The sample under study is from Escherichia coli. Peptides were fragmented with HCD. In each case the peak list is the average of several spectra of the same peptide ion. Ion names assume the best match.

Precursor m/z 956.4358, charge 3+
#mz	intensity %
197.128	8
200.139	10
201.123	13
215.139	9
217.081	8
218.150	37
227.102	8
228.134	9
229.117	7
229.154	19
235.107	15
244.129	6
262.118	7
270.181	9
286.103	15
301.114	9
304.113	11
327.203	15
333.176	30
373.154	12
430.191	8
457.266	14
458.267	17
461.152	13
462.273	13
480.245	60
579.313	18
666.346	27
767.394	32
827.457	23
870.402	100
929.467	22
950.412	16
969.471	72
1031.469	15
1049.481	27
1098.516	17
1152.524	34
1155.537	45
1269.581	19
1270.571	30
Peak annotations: 218.150 [y2 +AK]; 333.176 [y3 +D]; 480.245 [y4 +F]; 579.313 [y5 +V]; 666.346 [y6 +S]; 767.394 [y7 +T]; 1155.537 [y10 +EVC[+57.0215]]; 270.181 [b3 +VLG]; 200.139 [y2-18]; 201.123 [y2-17]; 286.103 [internal-STD-18]; 301.114 [internal-NGE]; 304.113 [internal-STD]; 461.152 [internal-TEDD]
Top hit: VLGYTEDDVVSTDFNGEVC[+57.0215]TSVFDAK
Certainty: very likely, 90%
Mods: carbamidomethylation on C19
Theoretical neutral mass: 2866.2855 Da
Bond coverage: 8 of 25
Order not fixed by the main ion series: V1-G3, Y4-G16, E17-C19, A25-K26